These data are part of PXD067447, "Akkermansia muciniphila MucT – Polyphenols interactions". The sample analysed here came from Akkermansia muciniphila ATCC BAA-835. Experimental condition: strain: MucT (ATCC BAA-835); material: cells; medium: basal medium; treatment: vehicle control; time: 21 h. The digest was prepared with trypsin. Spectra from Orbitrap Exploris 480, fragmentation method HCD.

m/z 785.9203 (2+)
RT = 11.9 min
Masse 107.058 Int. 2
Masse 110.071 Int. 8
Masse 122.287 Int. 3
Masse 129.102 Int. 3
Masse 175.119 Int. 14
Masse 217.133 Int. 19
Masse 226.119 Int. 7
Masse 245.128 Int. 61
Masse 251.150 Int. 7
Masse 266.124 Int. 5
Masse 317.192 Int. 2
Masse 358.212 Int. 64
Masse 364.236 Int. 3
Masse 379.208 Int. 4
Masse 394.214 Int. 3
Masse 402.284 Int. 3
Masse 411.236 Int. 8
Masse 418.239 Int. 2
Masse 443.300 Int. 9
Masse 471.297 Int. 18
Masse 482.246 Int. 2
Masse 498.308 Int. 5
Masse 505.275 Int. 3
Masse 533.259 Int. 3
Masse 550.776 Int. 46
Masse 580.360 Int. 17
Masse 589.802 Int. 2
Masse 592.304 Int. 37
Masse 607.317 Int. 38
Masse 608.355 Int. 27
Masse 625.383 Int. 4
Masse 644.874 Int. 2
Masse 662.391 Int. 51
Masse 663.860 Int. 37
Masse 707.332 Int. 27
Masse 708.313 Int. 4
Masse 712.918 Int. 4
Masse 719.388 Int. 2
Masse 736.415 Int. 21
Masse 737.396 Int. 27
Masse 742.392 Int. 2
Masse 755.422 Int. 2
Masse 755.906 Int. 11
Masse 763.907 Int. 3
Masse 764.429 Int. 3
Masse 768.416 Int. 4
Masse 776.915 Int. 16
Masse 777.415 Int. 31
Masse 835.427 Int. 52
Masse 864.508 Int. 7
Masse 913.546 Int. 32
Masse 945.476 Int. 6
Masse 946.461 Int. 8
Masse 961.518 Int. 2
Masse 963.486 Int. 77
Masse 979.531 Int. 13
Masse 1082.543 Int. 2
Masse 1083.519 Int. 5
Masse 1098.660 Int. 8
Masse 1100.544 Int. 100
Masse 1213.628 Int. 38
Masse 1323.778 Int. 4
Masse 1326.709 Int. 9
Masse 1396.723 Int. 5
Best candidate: PFILHQKDSSTAAR
Posterior probability: 99%
Modified residues: none
Monoisotopic mass: 1569.8263 Da
Precursor error: -0.2 ppm
Backbone bonds with an ion: 12 of 13
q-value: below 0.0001
Protein match: Queuine tRNA-ribosyltransferase (tgt, B2UMR2)
Organism: Akkermansia muciniphila
Explained peaks:
  110.071 imm H
  175.119 y1
  217.133 a2
  245.128 b2
  251.150 int. LH
  266.124 int. HQ
  317.192 y3
  358.212 b3
  364.236 int. ILH
  379.208 int. LHQ
  418.239 y4
  443.300 a4
  471.297 b4
  482.246 y9²⁺
  505.275 y5
  550.776 y10²⁺
  580.360 a5
  592.304 y6
  607.317 y11²⁺
  608.355 b5
  663.860 y12²⁺
  707.332 y7
  719.388 b6-NH3
  736.415 b6
  737.396 y13²⁺
  776.915 parent-H2O²⁺
  835.427 y8
  864.508 b7
  945.476 y9-H2O
  946.461 y9-NH3
  961.518 b8-H2O
  963.486 y9
  979.531 b8
  1082.543 y10-H2O
  1083.519 y10-NH3
  1100.544 y10
  1213.628 y11
  1326.709 y12
  1396.723 b13
Likely interfering peptide: FTPQGKPVVTDVKR (2+), giving y3 402.284, y8 913.546, y10 1098.660, y12 1323.778